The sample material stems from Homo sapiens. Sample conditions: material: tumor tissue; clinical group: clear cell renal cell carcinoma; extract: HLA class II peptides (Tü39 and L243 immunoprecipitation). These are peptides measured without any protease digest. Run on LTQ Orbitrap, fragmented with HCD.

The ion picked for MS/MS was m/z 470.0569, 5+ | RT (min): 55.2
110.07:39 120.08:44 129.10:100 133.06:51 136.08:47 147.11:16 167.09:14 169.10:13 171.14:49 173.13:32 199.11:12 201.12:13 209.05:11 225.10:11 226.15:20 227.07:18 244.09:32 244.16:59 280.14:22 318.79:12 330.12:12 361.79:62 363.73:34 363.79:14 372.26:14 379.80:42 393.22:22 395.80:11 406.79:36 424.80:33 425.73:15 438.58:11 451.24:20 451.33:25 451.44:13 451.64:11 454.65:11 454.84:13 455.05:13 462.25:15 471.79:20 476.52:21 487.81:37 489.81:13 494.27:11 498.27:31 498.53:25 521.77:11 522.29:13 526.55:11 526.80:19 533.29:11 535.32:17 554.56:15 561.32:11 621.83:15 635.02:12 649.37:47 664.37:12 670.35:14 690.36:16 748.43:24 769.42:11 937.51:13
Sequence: DQLSHLRQYEKSIVNYKPK
Probability: 0.99
Runners-up: none
Mods: none
Chemical formula: C105H168N30O31
Calculated mass: 2345.2492 Da
Share of listed intensity explained: 32%
Stretches of unproven order: D1-Q2, L3-S4, H5-R7, Q8-I13
Annotated peaks:
| m/z | ion |
|---|---|
| 110.07 | imm H |
| 129.10 | y1-H2O |
| 136.08 | imm Y |
| 147.11 | y1 |
| 226.15 | y2-H2O |
| 227.07 | b2-NH3 |
| 244.09 | b2 |
| 244.16 | y2 |
| 372.26 | y3 |
| 425.73 | b7^2 |
| 535.32 | y4 |
| 561.32 | internal LRQY |
| 635.02 | y15^3 |
| 649.37 | y5 |
| 748.43 | y6 |